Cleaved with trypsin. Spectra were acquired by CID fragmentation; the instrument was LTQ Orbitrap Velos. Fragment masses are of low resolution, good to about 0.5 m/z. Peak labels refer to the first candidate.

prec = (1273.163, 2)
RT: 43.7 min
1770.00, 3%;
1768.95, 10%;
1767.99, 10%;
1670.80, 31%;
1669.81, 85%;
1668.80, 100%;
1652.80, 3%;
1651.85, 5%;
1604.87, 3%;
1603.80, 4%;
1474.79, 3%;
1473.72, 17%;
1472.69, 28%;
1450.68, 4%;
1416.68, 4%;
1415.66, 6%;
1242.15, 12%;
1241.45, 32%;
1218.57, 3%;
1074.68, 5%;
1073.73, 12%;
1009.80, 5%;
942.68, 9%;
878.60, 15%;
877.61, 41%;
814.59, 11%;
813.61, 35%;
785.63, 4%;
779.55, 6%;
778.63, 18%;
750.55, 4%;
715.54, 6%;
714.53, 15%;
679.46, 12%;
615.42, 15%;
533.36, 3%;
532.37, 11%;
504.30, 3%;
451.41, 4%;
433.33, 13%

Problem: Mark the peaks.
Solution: y1 (451.41), y4 (813.61), y5 (942.68), y9 (1415.66), y10 (1472.69), y12 (1668.80), y13 (1767.99), b1 (433.33), b2 (532.37), b3 (679.46), b4 (778.63), b5 (877.61), b7 (1073.73), b12 (1603.80), y12-NH3 (1651.85), a2 (504.30), a4 (750.55), b2 iso1 (533.36), b4 iso1 (779.55), y4 iso1 (814.59), b5 iso1 (878.60), b7 iso1 (1074.68), y9 iso1 (1416.68), y10 iso1 (1473.72), b12 iso1 (1604.87), y12-NH3 iso1 (1652.80), y12 iso1 (1669.81), y13 iso1 (1768.95)

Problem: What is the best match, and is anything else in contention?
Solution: [iTRAQ8plex]-QVM[Oxidation]VVPVGPTC[Carbamidomethyl]DEYAQK[iTRAQ8plex]
Estimated confidence: near certain

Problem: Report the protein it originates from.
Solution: Threonine--tRNA ligase 1, cytoplasmic (Tars1, Q5XHY5, Rattus norvegicus), residues 592 to 608 (other genes whose proteins hold it: 1).

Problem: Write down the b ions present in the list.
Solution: b1, b2, b3, b4, b5, b7 and b12.

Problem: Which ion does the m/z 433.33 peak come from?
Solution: Peak m/z 433.33 -> b1: the first residue (Q), charge 1+.